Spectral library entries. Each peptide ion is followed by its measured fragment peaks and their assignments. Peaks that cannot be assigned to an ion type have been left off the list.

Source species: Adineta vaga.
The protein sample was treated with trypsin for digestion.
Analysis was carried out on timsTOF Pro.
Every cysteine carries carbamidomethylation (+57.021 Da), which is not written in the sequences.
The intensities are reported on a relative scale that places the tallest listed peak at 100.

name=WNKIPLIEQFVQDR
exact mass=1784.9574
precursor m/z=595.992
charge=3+
mass/charge | Intensity | label
:--- | :--- | :---
1244.667 | 33 | y10
1034.524 | 15 | y8
1017.499 | 10 | y8-NH3
994.575 | 34 | b8
977.548 | 10 | b8-NH3
921.444 | 73 | y7
904.424 | 25 | y7-NH3
903.431 | 7 | y7-H2O
865.529 | 26 | b7
848.495 | 12 | b7-NH3
792.399 | 76 | y6
775.370 | 25 | y6-NH3
752.446 | 60 | b6
664.342 | 100 | y5
639.361 | 20 | b5
614.329 | 8 | y10-NH3++
581.329 | 13 | int(PLIEQ)
542.310 | 30 | b4
525.283 | 19 | b4-NH3
517.274 | 47 | y4
429.227 | 13 | b3
418.205 | 30 | y3
$$$$
How sure: 99%

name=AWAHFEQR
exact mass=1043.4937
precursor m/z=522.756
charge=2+
mass/charge | Intensity | label
:--- | :--- | :---
1044.508 | 18 | p
973.464 | 3 | y7
956.445 | 8 | y7-NH3
787.386 | 100 | y6
770.360 | 15 | y6-NH3
742.332 | 4 | b6
716.347 | 68 | y5
699.321 | 7 | y5-NH3
698.344 | 3 | y5-H2O
613.286 | 11 | b5
579.289 | 61 | y4
562.266 | 3 | y4-NH3
487.239 | 7 | y7++
432.222 | 8 | y3
414.213 | 2 | y3-H2O
395.184 | 2 | int(WAH)
356.173 | 2 | int(AHF)
303.178 | 11 | y2
258.123 | 9 | b2
230.131 | 6 | a2
$$$$
How sure: 99%